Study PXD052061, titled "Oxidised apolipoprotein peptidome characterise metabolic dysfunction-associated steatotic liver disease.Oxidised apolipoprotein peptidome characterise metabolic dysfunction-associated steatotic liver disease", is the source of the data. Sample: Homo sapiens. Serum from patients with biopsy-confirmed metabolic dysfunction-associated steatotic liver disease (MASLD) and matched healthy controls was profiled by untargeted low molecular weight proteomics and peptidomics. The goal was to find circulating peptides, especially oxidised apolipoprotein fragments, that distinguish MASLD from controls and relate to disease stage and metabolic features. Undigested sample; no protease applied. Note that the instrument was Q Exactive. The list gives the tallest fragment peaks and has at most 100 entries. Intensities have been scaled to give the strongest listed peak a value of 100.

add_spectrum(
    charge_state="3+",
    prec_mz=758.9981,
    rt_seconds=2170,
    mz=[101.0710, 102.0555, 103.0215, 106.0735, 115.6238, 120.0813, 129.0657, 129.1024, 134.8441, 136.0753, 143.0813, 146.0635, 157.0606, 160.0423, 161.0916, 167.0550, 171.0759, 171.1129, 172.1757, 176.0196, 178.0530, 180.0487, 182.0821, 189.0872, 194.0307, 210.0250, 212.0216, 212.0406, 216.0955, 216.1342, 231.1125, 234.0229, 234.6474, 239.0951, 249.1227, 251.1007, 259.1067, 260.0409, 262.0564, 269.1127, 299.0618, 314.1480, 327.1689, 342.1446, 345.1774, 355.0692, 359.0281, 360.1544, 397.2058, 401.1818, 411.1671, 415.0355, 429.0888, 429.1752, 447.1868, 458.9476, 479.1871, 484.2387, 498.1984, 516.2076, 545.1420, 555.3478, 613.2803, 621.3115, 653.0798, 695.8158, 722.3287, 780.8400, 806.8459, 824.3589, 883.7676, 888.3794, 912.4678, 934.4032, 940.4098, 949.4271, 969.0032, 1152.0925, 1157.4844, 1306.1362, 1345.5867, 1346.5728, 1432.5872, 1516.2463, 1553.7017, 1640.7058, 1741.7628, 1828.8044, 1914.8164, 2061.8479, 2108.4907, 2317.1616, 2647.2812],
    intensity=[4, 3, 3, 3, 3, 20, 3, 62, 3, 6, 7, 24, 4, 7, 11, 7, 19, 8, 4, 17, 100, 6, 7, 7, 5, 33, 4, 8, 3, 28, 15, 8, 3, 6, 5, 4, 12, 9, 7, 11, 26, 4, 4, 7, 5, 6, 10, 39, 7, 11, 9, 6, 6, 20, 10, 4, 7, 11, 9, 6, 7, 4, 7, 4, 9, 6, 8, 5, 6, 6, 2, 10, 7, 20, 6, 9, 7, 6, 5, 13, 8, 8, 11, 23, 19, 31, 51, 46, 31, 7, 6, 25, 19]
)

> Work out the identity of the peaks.
y1 (182.08); y2 (269.11); y3 (397.21); y4 (484.24); y5 (613.28); y12++ (695.82); y13 (1553.70); y14 (1640.71); y15 (1741.76); y16 (1828.80); b2 (259.11); b3 (360.15); b4 (447.19); y2-H2O (251.10); b3-H2O (342.14); b4-H2O (429.18); b5-H2O (516.21); a2 (231.11); int ESK (345.18); imm. Q (101.07); imm. E (102.06); imm. F (120.08); imm. Y (136.08)

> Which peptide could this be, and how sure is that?
[Gln->pyro-Glu]-QFTSSTSYNRGDSTFESKSY
Conf.: 0.99
Other candidates: n/a